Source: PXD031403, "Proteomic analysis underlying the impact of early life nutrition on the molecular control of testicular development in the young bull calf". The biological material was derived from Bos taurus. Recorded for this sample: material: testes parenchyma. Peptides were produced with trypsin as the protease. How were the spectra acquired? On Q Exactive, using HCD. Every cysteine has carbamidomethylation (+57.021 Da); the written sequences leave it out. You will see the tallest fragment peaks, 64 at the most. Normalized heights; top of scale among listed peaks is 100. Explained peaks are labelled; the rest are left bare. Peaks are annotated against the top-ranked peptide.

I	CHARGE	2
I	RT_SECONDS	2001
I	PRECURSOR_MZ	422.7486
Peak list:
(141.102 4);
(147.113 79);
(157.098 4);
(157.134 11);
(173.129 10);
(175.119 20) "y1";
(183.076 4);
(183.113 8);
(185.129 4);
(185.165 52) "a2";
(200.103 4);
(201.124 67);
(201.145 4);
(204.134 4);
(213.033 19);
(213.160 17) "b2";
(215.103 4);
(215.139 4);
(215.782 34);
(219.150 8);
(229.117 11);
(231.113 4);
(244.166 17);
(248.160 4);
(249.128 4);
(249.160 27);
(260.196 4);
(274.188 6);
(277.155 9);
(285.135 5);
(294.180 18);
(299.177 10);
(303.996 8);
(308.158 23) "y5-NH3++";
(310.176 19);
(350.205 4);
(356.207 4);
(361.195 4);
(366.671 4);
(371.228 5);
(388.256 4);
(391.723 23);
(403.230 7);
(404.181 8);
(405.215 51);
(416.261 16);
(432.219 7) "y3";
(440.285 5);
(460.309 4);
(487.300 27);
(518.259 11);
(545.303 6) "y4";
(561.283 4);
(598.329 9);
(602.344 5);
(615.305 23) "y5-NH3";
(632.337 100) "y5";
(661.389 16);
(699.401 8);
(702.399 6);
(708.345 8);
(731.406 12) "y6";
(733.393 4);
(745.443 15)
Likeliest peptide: LVSLQER (prob. 90%)
Mods: none
Elemental formula: C36H65N11O12
Monoisotopic mass: 843.4814 Da
Precursor error: +1.5 ppm
Explained intensity: 28%
Bond coverage: 5 of 6
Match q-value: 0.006
Source protein: Thyroid hormone receptor interactor 11 (TRIP11, A0A3Q1MQ84)
Residues: 1712-1718
Species: Bos taurus